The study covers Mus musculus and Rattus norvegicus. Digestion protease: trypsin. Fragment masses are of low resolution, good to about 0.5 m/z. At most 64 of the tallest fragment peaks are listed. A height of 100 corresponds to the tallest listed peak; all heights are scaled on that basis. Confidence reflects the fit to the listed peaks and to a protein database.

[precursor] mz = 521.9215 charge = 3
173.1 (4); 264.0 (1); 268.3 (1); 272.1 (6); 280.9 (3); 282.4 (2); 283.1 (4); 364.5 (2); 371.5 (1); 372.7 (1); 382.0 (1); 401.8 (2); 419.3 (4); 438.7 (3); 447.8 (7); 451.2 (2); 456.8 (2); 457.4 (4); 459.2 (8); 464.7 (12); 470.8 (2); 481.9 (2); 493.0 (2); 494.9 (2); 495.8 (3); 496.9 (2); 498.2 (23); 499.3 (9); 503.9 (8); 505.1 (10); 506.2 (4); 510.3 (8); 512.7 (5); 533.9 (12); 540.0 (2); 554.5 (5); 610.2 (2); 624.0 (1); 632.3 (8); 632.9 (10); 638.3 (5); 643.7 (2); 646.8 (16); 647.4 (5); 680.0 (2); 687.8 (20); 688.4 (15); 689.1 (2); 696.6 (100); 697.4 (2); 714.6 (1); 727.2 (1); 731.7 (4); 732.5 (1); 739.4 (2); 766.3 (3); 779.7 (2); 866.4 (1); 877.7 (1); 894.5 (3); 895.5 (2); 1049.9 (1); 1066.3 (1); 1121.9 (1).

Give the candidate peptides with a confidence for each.
TAQRPPGENDPEPR, probability 99%

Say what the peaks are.
272.1 y2+ | 498.2 y4+ | 632.3 y11++ | 696.6 y12++ | 464.7 y12+++ | 173.1 b2+ | 419.3 b8++ | 533.9 b10++ | 646.8 b12++ | 283.1 b3-H2O+ | 687.8 y12-H2O++ or y12-NH3++ | 499.3 y4+ 13C

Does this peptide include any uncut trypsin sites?
Zero.

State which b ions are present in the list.
b2, b8, b10 and b12.